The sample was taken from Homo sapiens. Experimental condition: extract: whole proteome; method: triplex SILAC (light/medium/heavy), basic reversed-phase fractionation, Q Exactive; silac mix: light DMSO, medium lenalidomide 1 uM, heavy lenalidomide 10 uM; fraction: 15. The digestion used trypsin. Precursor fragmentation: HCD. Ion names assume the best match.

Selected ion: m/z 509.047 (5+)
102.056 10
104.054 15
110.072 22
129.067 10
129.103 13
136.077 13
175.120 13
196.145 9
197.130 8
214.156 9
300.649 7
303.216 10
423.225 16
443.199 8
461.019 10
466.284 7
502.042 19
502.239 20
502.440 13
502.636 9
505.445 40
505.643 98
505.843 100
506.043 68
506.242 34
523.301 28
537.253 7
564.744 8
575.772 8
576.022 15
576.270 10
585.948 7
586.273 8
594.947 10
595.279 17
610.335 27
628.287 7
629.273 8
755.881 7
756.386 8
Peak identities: 175.120 [y1], 303.216 [y2], 466.284 [y3], 523.301 [y4], 610.335 [y5], 423.225 [y10^3], 755.881 [y12^2], 628.287 [b5-17], 443.199 [b7-17^2], 564.744 [b9-17^2], 214.156 [a2], 505.445 [parent-18^5], 505.643 [parent-17^5], 102.056 [imm(E)], 104.054 [imm(M)], 110.072 [imm(H)], 136.077 [imm(Y)], 505.843 [parent-17^5+i], 506.043 [parent-17^5+2i], 506.242 [parent-17^5+3i], 756.386 [y12^2+i]
Best candidate: QIHEHEQENELREQMSGYKR - 90%
Elemental formula: C105H165N35O37S | Calculated mass: 2540.1826 Da | Intensity explained: 72% | Taxon: Homo sapiens | Neutral mass: 2540.199 Da | Stretches of unproven order: Q1-E8, N9-E10, L11-M15